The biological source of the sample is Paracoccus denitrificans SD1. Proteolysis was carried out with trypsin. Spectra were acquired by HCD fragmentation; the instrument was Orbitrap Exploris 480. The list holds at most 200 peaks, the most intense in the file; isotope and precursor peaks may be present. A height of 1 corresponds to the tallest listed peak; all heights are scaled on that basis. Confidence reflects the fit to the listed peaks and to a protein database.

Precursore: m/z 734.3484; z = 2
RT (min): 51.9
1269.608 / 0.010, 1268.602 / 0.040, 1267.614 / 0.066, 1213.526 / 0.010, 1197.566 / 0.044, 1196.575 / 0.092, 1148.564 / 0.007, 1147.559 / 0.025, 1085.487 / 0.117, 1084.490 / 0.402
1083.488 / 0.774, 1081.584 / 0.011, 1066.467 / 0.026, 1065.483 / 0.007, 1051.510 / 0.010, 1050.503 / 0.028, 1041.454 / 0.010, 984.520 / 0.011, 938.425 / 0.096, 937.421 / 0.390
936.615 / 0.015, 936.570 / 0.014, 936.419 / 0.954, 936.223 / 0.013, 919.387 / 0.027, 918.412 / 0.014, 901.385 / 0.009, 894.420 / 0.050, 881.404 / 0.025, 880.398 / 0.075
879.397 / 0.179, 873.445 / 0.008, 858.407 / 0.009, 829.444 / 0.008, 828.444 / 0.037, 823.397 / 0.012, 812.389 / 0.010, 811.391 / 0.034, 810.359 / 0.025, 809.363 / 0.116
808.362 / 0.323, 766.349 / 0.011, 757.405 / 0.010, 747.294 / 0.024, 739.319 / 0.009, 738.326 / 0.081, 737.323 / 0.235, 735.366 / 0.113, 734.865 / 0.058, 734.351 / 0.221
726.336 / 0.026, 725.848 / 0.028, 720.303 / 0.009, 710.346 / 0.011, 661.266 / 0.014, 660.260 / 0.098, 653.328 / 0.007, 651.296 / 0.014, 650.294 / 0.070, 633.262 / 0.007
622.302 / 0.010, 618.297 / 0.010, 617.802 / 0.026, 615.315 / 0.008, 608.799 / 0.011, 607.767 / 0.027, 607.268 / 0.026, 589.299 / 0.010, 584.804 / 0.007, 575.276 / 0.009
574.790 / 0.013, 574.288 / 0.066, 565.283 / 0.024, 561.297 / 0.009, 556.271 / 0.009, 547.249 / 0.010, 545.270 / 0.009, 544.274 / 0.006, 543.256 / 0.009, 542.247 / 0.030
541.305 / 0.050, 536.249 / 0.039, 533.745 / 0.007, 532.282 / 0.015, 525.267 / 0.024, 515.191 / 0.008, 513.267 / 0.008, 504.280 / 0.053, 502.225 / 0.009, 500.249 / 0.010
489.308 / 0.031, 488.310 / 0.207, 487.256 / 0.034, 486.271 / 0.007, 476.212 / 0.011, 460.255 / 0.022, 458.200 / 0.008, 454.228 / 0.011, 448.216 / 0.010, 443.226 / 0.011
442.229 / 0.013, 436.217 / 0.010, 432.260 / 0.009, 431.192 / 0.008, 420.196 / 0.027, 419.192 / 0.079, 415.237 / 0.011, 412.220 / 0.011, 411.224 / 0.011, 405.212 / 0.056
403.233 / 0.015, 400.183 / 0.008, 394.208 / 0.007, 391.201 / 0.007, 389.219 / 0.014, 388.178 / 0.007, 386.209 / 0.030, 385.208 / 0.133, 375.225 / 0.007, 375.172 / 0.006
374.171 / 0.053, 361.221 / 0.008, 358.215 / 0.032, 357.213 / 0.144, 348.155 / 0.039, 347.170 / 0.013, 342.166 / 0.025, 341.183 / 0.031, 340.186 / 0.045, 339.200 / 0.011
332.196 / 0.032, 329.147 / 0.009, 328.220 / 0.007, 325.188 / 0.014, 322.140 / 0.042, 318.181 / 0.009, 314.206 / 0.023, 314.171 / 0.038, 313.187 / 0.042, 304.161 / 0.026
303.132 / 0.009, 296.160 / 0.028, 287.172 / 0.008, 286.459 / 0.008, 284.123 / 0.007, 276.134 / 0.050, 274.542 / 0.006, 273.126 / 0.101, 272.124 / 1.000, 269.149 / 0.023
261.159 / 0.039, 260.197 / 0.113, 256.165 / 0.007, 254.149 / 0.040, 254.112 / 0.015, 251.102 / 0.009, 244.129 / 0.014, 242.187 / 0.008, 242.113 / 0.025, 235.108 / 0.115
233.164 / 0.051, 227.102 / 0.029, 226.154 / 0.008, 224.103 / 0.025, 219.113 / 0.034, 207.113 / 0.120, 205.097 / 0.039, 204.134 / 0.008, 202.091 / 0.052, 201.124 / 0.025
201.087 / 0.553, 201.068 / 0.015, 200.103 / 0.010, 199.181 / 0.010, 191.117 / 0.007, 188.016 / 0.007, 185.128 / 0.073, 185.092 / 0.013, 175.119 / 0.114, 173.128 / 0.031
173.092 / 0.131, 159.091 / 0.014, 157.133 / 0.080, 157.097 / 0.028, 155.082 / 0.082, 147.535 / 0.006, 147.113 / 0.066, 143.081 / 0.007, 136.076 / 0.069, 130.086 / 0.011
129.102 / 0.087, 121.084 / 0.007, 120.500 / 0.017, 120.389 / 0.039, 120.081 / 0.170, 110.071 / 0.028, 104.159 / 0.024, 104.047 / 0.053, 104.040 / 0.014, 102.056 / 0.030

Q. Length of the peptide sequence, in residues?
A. Length: 14 residues.

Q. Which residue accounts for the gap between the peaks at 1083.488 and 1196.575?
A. The spacing comes out at 113.087. That corresponds to leucine or isoleucine (L/I), residue mass 113.084.

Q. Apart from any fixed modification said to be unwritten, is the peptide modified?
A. None.

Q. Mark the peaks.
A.
175.119 y1
304.161 y2
405.212 y3
536.249 y4
650.294 y5
737.323 y6
808.362 y7
879.397 y8
936.419 y9
1083.488 y10
542.247 y10^2+
1196.575 y11
1267.614 y12
201.087 b2
272.124 b3
385.208 b4
589.299 b6
633.262 y5-NH3
720.303 y6-NH3
918.412 y9-H2O
919.387 y9-NH3
1065.483 y10-H2O
1066.467 y10-NH3
254.112 b3-H2O
173.092 a2
244.129 a3
357.213 a4
734.351 prec^2+
143.081 internal-AA
157.133 internal-AL-CO
185.128 internal-AL
200.103 internal-GAA
205.097 internal-FG
233.164 internal-LF-CO
261.159 internal-LF
276.134 internal-FGA
296.160 internal-EAL-H2O
314.171 internal-EAL
318.181 internal-LFG
332.196 internal-ALF
347.170 internal-FGAA
389.219 internal-ALFG
102.056 imm. E
120.081 imm. F
121.084 imm. F iso1
202.091 b2 iso1
273.126 b3 iso1
358.215 a4 iso1
386.209 b4 iso1
651.296 y5 iso1
738.326 y6 iso1
809.363 y7 iso1
810.359 y7 iso2
880.398 y8 iso1
881.404 y8 iso2
937.421 y9 iso1
938.425 y9 iso2
1084.490 y10 iso1
1085.487 y10 iso2

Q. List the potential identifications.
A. AEALFGAASNMTER, probability 0.99

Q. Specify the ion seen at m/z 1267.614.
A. Assignment for m/z 1267.614: y12, i.e. the last 12 residues (ALFGAASNMTER), charge 1+.

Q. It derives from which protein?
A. Aminopeptidase N (Pden_4053, A1B9C5), residues 676 to 689.